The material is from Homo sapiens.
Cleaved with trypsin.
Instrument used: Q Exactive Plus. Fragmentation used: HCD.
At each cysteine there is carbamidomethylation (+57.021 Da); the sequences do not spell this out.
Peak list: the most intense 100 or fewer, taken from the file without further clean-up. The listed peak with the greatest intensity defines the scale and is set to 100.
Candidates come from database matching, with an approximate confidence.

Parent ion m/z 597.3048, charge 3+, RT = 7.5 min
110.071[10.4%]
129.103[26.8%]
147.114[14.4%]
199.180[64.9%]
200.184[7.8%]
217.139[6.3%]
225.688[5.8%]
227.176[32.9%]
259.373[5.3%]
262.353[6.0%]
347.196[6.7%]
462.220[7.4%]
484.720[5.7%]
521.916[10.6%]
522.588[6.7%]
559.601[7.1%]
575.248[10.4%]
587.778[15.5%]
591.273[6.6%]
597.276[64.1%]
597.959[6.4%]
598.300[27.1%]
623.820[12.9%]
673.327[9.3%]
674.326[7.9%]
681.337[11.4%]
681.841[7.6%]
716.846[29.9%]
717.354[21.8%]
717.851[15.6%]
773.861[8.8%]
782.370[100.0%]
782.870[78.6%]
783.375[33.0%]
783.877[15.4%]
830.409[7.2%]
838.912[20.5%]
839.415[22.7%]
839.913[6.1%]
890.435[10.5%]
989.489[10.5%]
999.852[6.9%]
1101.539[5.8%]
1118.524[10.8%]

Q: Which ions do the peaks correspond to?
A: y1 = 147.114 | y3 = 347.196 | y4 = 462.220 | y5 = 591.273 | y8 = 890.435 | y9 = 989.489 | y10 = 1118.524 | y11^2+ = 623.820 | y12^2+ = 681.337 | y13^2+ = 716.846 | y14^2+ = 782.370 | y14^3+ = 521.916 | y15^2+ = 838.912 | b2 = 227.176 | y1-H2O = 129.103 | y14-NH3^2+ = 773.861 | y15-NH3^2+ = 830.409 | a2 = 199.180 | a2 isotope = 200.184 | y12^2+ isotope = 681.841 | y14^2+ isotope = 782.870 | y14^2+ 2nd isotope = 783.375 | y14^2+ 3rd isotope = 783.877 | y15^2+ isotope = 839.415 | y15^2+ 2nd isotope = 839.913

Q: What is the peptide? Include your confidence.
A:
1) IIMADKEVGNKEDAEK - 0.99